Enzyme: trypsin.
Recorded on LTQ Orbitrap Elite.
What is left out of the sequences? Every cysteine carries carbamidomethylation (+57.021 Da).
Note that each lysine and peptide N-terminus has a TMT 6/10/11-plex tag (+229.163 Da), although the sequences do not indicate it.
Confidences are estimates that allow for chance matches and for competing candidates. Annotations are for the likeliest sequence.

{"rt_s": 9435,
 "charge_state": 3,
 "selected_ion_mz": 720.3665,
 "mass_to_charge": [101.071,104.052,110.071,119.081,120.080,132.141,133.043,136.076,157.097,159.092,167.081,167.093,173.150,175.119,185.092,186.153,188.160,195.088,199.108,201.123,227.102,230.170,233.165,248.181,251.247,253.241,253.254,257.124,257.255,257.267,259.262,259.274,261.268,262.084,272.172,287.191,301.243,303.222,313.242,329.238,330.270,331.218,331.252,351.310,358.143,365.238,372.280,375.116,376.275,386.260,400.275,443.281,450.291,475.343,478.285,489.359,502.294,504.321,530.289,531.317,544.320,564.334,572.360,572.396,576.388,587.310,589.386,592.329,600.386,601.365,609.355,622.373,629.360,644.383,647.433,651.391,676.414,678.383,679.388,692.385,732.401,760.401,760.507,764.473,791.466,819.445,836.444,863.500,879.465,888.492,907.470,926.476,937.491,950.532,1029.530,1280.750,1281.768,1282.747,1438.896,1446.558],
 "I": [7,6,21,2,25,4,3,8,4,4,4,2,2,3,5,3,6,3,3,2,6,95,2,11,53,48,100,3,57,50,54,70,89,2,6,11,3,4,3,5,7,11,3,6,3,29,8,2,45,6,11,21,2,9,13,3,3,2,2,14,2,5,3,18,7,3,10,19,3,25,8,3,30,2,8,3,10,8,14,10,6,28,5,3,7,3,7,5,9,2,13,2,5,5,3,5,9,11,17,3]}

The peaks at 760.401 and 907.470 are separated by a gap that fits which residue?
A gap of 147.069 fits phenylalanine (F), residue mass 147.068.

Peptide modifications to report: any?
No.

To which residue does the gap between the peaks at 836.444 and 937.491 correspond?
The residue matching the gap of 101.047 is threonine (T), residue mass 101.048.

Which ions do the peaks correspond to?
y1 = 376.275; y2 = 475.343; y3 = 589.386; y4 = 676.414; y5 = 836.444; y6 = 937.491; b1 = 329.238; b2 = 443.281; b3 = 629.360; b4 = 760.401; b5 = 907.470; y3-17 = 572.360; a1 = 301.243; a3 = 601.365; a4 = 732.401; M immonium = 104.052; F immonium = 120.080; C(cam) immonium = 133.043; W immonium = 159.092; tag ion = 230.170

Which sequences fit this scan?
VNWMFPSMTCSNVK
Confidence: confident, 99%
Likely also present: GLMFIASIK (2+, m/z 719.45): b2 = 400.275; y2 = 489.359; b3 = 531.317; y3 = 576.388; y4 = 647.433; b4 = 678.383; y5 = 760.507; b5 = 791.466